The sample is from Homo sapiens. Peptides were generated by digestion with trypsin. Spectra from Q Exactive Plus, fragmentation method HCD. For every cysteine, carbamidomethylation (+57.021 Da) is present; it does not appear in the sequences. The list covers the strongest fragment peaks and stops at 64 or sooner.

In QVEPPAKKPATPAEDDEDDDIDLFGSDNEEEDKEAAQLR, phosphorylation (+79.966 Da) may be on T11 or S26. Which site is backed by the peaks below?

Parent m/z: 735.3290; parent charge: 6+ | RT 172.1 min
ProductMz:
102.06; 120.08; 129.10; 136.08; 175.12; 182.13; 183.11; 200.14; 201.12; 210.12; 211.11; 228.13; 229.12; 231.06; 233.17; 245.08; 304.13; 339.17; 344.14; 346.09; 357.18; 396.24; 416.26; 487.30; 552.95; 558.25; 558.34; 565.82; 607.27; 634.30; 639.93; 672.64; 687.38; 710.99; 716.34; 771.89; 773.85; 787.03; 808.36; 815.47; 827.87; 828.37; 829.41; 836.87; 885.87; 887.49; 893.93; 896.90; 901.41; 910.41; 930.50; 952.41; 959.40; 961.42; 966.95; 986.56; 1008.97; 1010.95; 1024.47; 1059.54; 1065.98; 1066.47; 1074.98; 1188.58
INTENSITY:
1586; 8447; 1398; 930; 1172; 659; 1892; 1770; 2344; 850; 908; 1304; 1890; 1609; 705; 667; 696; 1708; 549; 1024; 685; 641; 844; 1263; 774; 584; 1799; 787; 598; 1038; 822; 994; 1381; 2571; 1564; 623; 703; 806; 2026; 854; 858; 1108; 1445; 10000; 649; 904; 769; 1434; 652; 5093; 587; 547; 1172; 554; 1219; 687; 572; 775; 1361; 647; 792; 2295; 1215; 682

Localization to S26 is in line with y16+++ at 639.93, y16++ at 959.40 and b20++ at 1074.98; localization to T11 is not. Result: site S26, QVEPPAKKPATPAEDDEDDDIDLFGS[Phospho]DNEEEDKEAAQLR.

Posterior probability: 0.99
Explained peaks: imm. E = 102.06; imm. F = 120.08; y1 = 175.12; a2 = 200.14; int(VE-CO) = 201.12; b2-H2O = 210.12; b2-NH3 = 211.11; b2 = 228.13; int(VE) = 229.12; int(DD) = 231.06; int(ED) = 245.08; b3-H2O = 339.17; int(DDI) = 344.14; int(DDD) = 346.09; b3 = 357.18; y3 = 416.26; y4 = 487.30; y5 = 558.34; b11-NH3++ = 565.82; y16+++ = 639.93; y6 = 687.38; y12++ = 716.34; b15-NH3++ = 771.89; y13++ = 773.85; y14-H3PO4++ = 808.36; y7 = 815.47; b16-NH3++ = 829.41; y15-H3PO4++ = 836.87; y15++ = 885.87; b17-NH3++ = 893.93; y16-H3PO4++ = 910.41; y8 = 930.50; y16++ = 959.40; y17-H3PO4++ = 966.95; y18-H3PO4++ = 1024.47; y9 = 1059.54; b20-H2O++ = 1065.98; b20-NH3++ = 1066.47; b20++ = 1074.98; y10 = 1188.58